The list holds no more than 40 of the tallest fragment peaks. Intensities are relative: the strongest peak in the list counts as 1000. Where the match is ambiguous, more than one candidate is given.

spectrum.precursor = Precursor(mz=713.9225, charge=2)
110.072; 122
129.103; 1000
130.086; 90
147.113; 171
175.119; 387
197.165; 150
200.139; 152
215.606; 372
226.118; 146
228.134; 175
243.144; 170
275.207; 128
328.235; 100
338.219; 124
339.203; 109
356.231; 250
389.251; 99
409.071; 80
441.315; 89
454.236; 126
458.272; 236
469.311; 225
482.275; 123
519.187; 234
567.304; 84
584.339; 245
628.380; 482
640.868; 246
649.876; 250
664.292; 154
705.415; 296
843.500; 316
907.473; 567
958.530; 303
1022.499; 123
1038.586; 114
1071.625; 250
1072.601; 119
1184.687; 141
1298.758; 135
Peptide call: KNILDSKPAANKK, high, 99%
Chemical formula: C62H111N19O19
Monoisotopic mass: 1425.8304 Da
Mass error: +0.1 ppm
Backbone bonds with an ion: 9 of 12
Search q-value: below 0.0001
Species: Mus musculus
Measured neutral mass: 1425.830 Da
Fragment matches: 129.10 is y1-H2O; 628.38 is y6; 843.50 is y8; 958.53 is y9; 705.42 is prec-NH3++; 649.88 is y12++; 356.23 is b3; 1071.63 is y10; 640.87 is b12++; 584.34 is b5; 469.31 is b4; 228.13 is NI internal; 147.11 is y1; 243.14 is b2; 200.14 is NI-CO internal; 226.12 is b2-NH3; 1184.69 is y11; 1298.76 is y12; 275.21 is y2; 338.22 is b3-H2O; 482.28 is PAANK internal; 1038.59 is b10; 339.20 is b3-NH3; 328.24 is a3; 389.25 is y3; 130.09 is y1-NH3; 441.32 is a4; 567.30 is b5-NH3

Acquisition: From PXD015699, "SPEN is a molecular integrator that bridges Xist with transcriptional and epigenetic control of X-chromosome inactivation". The sample is from Mus musculus. The sample: material: nuclear extract; extract: GFP-trap immunoprecipitate. Enzyme: trypsin. Acquisition: HCD on Q Exactive HF-X.